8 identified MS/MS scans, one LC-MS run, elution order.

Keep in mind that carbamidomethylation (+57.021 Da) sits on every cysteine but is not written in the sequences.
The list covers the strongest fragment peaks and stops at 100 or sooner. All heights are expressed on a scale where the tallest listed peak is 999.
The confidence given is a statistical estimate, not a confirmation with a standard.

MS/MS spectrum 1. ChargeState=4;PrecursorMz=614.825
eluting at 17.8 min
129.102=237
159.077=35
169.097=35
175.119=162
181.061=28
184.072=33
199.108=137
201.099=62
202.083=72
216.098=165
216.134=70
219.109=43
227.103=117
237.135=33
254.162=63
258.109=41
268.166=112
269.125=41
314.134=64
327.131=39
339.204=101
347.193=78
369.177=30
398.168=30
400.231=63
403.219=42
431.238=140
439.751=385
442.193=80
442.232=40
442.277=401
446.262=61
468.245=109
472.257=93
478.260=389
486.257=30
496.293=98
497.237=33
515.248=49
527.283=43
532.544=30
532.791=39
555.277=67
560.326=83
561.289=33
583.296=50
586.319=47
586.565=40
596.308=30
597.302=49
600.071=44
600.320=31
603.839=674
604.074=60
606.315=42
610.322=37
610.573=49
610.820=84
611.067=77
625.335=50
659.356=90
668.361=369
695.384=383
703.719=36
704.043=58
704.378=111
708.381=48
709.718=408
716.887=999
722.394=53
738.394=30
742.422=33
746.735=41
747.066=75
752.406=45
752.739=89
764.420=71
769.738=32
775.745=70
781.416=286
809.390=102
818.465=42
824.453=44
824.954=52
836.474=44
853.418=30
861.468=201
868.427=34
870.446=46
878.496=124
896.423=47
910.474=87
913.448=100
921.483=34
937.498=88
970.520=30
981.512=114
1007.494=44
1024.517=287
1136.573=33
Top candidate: [Carbamyl]-ASQPRPESKPESQIPPQRPQR (prob. 0.99)
Share of listed intensity explained: 70%
Interpreted peaks:
175.119  y1
400.231  y3
878.496  y7
439.751  y7^2
496.293  y8^2
560.326  y9^2
603.839  y10^2
668.361  y11^2
716.887  y12^2
478.260  y12^3
824.453  y14^2
937.498  y16^2
625.335  y16^3
709.718  y18^3
532.544  y18^4
752.406  y19^3
781.416  y20^3
202.083  b2
583.296  b5
809.390  b7
896.423  b8
1024.517  b9
561.289  b10^2
764.420  y6-NH3
861.468  y7-NH3
431.238  y7-NH3^2
659.356  y11-H2O^2
708.381  y12-NH3^2
184.072  b2-H2O
1007.494  b9-NH3
868.427  a8
610.322  prec-H2O^4
610.573  prec-NH3^4
199.108  int. PE-CO
216.098  int. SQ
216.134  int. SK
227.103  int. PE
254.162  int. PR
314.134  int. PES
339.204  int. QIP
442.193  int. PESQ
442.232  int. PESK
555.277  int. PESQI
695.384  int. PRPESK
532.791  y18^4 isotope
610.820  prec-NH3^4 isotope
611.067  prec-NH3^4 2nd isotope
752.739  y19^3 isotope
824.954  y14^2 isotope

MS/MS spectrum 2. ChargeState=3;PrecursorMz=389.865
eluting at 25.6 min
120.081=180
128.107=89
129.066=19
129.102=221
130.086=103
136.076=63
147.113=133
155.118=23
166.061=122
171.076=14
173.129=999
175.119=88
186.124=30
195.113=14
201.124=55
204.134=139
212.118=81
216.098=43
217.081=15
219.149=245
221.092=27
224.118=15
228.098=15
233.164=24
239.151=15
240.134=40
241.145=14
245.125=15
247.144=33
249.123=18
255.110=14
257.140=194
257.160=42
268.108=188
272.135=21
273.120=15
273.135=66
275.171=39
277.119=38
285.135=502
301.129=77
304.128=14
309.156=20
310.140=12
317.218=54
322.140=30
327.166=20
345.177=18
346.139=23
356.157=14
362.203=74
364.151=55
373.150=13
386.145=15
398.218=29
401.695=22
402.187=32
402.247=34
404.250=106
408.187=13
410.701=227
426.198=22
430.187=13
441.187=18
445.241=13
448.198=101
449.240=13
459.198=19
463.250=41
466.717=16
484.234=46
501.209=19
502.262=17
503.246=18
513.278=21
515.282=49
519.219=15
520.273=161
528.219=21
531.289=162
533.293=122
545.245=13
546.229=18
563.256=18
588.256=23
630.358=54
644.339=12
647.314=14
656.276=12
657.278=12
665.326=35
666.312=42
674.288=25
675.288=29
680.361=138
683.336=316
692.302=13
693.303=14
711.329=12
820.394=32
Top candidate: SIFHYGTSQK (prob. 0.99)
Share of listed intensity explained: 61%
Interpreted peaks:
147.113  y1
275.171  y2
362.203  y3
463.250  y4
520.273  y5
683.336  y6
820.394  y7
410.701  y7^2
484.234  y8^2
201.124  b2
129.102  y1-H2O
130.086  y1-NH3
257.160  y2-H2O
345.177  y3-NH3
445.241  y4-H2O
502.262  y5-H2O
503.246  y5-NH3
665.326  y6-H2O
666.312  y6-NH3
401.695  y7-H2O^2
402.187  y7-NH3^2
173.129  a2
216.098  int. SQ
221.092  int. YG
257.140  int. FH-CO
273.135  int. HY-CO
285.135  int. FH
301.129  int. HY
304.128  int. YGT-H2O
322.140  int. YGT
398.218  int. IFH
448.198  int. FHY
459.198  int. HYGT
120.081  imm. F
136.076  imm. Y

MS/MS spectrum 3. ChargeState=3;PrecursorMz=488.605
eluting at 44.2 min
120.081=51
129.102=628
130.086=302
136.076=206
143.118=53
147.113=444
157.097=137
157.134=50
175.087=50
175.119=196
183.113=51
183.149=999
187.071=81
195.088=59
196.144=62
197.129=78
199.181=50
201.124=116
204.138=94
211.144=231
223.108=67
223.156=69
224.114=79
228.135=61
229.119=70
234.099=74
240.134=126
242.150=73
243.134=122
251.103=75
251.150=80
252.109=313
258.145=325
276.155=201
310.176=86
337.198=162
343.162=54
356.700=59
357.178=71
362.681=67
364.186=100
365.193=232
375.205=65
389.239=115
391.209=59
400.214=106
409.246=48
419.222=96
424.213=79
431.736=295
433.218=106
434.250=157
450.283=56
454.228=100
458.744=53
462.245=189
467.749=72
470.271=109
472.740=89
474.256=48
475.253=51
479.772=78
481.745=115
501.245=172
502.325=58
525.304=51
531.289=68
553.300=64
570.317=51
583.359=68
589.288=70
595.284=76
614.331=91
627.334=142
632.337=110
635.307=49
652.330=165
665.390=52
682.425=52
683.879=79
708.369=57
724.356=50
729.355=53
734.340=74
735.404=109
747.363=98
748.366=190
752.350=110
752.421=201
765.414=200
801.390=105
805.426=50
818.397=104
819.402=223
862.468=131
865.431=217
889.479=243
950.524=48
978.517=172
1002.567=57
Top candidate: PIGGHIHSYLLEK (prob. 0.99)
Share of listed intensity explained: 49%
Interpreted peaks:
147.113  y1
276.155  y2
389.239  y3
502.325  y4
665.390  y5
752.421  y6
889.479  y7
1002.567  y8
570.317  y9^2
627.334  y11^2
683.879  y12^2
211.144  b2
462.245  b5
356.700  b7^2
400.214  b8^2
481.745  b9^2
129.102  y1-H2O
130.086  y1-NH3
258.145  y2-H2O
735.404  y6-NH3
391.209  b8-H2O^2
472.740  b9-H2O^2
183.149  a2
434.250  a5
228.135  int. IGG
252.109  int. GGH
364.186  int. SYL
365.193  int. IGGH
501.245  int. IHSY
136.076  imm. Y

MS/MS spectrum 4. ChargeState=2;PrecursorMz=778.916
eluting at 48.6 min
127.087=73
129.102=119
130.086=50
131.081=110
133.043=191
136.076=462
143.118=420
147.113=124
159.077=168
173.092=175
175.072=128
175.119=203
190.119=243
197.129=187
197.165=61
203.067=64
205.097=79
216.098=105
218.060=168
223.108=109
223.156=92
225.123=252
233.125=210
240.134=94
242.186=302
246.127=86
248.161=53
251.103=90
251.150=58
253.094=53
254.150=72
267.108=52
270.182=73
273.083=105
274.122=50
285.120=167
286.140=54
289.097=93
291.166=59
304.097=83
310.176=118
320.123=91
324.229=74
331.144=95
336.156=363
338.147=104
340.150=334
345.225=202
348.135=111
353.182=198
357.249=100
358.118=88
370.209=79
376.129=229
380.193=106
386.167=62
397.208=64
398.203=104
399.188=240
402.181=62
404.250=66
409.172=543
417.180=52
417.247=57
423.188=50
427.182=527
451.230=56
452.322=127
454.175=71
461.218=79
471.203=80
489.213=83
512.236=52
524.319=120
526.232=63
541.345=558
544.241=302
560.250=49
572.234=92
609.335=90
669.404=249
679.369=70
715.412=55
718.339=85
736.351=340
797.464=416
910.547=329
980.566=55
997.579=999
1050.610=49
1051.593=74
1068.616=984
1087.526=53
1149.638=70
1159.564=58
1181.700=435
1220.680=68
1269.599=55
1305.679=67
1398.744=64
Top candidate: SAGCLASLQQPVGIR (prob. 0.99)
Share of listed intensity explained: 41%
Interpreted peaks:
175.119  y1
345.225  y3
541.345  y5
669.404  y6
797.464  y7
910.547  y8
997.579  y9
1068.616  y10
1181.700  y11
1398.744  y13
159.077  b2
216.098  b3
376.129  b4
489.213  b5
560.250  b6
524.319  y5-NH3
1050.610  y10-H2O
1051.593  y10-NH3
358.118  b4-H2O
471.203  b5-H2O
131.081  a2
348.135  a4
461.218  a5
254.150  int. PVG
270.182  int. VGI
289.097  int. AGC
331.144  int. GCL
370.209  int. LQQ
402.181  int. AGCL
133.043  imm. C(cam)

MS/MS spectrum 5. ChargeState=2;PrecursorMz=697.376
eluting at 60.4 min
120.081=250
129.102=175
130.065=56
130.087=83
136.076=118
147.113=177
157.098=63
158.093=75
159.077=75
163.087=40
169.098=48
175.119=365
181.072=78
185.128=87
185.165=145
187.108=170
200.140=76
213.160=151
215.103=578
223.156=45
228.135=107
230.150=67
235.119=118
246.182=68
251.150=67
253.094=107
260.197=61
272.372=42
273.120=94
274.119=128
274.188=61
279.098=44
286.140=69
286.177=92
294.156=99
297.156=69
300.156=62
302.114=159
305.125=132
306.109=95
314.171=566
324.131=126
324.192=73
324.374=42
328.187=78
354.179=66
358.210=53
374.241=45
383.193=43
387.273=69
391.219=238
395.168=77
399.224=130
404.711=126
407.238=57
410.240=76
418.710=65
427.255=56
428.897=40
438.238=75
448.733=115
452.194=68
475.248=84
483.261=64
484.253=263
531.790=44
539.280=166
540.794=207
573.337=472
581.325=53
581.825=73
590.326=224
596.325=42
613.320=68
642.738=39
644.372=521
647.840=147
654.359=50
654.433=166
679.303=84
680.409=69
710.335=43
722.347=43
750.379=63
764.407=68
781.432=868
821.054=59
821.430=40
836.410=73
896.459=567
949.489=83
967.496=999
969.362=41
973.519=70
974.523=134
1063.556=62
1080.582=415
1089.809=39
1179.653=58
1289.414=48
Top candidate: VDVLADHAGELVR (prob. 0.99)
Share of listed intensity explained: 64%
Interpreted peaks:
175.119  y1
274.188  y2
387.273  y3
573.337  y5
644.372  y6
781.432  y7
391.219  y7^2
896.459  y8
448.733  y8^2
967.496  y9
484.253  y9^2
1080.582  y10
540.794  y10^2
1179.653  y11
590.326  y11^2
647.840  y12^2
215.103  b2
314.171  b3
427.255  b4
613.320  b6
750.379  b7
158.093  y1-NH3
764.407  y7-NH3
949.489  y9-H2O
475.248  y9-H2O^2
1063.556  y10-NH3
531.790  y10-H2O^2
581.325  y11-H2O^2
187.108  a2
286.177  a3
185.128  int. LA
185.165  int. VL-CO
213.160  int. VL
253.094  int. DH
300.156  int. LAD
324.131  int. ADH
328.187  int. DVL
395.168  int. ADHA
399.224  int. DVLA
581.825  y11-H2O^2 isotope

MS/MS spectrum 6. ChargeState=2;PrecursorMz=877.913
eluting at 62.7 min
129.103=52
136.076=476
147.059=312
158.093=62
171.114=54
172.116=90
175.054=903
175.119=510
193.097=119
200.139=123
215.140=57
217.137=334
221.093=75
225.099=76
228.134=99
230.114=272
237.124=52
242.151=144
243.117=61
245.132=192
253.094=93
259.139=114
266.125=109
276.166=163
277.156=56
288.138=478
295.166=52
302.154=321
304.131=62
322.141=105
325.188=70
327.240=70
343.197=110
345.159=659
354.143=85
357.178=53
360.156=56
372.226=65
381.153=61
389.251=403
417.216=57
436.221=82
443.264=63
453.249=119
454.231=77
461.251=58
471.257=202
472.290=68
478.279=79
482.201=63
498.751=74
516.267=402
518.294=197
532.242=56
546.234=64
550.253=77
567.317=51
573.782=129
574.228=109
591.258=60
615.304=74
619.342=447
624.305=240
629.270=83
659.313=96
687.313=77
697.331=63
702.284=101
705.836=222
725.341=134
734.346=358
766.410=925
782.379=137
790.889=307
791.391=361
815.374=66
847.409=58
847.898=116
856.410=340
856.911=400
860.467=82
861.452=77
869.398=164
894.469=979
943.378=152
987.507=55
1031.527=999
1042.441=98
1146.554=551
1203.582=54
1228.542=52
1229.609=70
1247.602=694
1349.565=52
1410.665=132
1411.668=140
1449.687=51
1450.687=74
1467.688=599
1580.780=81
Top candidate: [Carbamyl]-MLGYTDHQFTELTR (prob. 0.99)
Share of listed intensity explained: 71%
Interpreted peaks:
175.119  y1
276.166  y2
389.251  y3
518.294  y4
619.342  y5
766.410  y6
894.469  y7
1031.527  y8
516.267  y8^2
1146.554  y9
573.782  y9^2
1247.602  y10
624.305  y10^2
1410.665  y11
705.836  y11^2
1467.688  y12
734.346  y12^2
1580.780  y13
790.889  y13^2
175.054  b1
288.138  b2
345.159  b3
158.093  y1-NH3
259.139  y2-NH3
372.226  y3-NH3
615.304  y10-H2O^2
1449.687  y12-H2O
725.341  y12-H2O^2
782.379  y13-NH3^2
591.258  b5-H2O
147.059  a1
869.398  prec-NH3^2
171.114  int. LG
193.097  int. GY-CO
215.140  int. LT
221.093  int. GY
225.099  int. DH-CO
253.094  int. DH
266.125  int. HQ
304.131  int. GYT-H2O
322.141  int. GYT
354.143  int. TDH
381.153  int. DHQ
482.201  int. TDHQ
136.076  imm. Y
791.391  y13^2 isotope
1411.668  y11 isotope
1450.687  y12-H2O isotope

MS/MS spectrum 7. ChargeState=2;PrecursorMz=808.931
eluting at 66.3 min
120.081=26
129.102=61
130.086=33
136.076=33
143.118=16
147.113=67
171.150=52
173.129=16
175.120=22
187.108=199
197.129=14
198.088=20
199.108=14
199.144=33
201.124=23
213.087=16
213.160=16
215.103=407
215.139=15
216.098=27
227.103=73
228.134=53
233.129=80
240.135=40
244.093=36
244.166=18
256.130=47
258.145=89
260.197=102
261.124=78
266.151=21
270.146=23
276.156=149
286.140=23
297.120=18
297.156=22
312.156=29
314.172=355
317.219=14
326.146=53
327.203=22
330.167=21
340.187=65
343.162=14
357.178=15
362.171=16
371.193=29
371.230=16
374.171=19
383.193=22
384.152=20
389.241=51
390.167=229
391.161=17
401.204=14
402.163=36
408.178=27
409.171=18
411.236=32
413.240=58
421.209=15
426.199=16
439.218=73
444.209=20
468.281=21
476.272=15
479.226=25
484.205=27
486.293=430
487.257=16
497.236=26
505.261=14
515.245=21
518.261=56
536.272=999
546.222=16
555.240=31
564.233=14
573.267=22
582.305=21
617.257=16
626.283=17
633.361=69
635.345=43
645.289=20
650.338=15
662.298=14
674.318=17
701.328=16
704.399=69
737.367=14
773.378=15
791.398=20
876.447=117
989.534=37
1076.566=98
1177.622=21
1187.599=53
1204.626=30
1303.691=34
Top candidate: DVVVQSLGDAFPELK (prob. 0.99)
Share of listed intensity explained: 46%
Interpreted peaks:
147.113  y1
260.197  y2
389.241  y3
486.293  y4
633.361  y5
704.399  y6
876.447  y8
989.534  y9
1076.566  y10
1204.626  y11
1303.691  y12
215.103  b2
314.172  b3
413.240  b4
129.102  y1-H2O
130.086  y1-NH3
371.230  y3-H2O
468.281  y4-H2O
1187.599  y11-NH3
187.108  a2
240.135  int. SLG-H2O
244.093  int. GDA
258.145  int. SLG
286.140  int. LGD
327.203  int. VVQ
340.187  int. PEL
357.178  int. LGDA
374.171  int. FPE
391.161  int. GDAF
487.257  int. FPEL
120.081  imm. F

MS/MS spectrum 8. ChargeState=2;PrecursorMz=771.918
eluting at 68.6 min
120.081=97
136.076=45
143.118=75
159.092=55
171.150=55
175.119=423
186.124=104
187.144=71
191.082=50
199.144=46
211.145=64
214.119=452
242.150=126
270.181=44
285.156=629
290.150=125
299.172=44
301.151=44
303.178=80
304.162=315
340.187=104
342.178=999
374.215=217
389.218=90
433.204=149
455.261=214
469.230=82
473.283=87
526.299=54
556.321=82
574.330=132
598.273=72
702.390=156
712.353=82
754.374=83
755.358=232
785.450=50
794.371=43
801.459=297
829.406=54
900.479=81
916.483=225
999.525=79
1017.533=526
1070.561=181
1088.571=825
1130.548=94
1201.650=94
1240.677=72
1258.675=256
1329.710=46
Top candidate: [Carbamyl]-GLAGLATDVQTVAQR (prob. 0.99)
Share of listed intensity explained: 71%
Interpreted peaks:
175.119  y1
303.178  y2
374.215  y3
473.283  y4
574.330  y5
702.390  y6
801.459  y7
916.483  y8
1017.533  y9
1088.571  y10
1201.650  y11
1258.675  y12
1329.710  y13
214.119  b2
285.156  b3
342.178  b4
455.261  b5
526.299  b6
556.321  y5-H2O
999.525  y9-H2O
186.124  a2
242.150  int. LAG
299.172  int. VAQ

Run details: The origin of the sample is Homo sapiens. MS/MS fragmentation: HCD.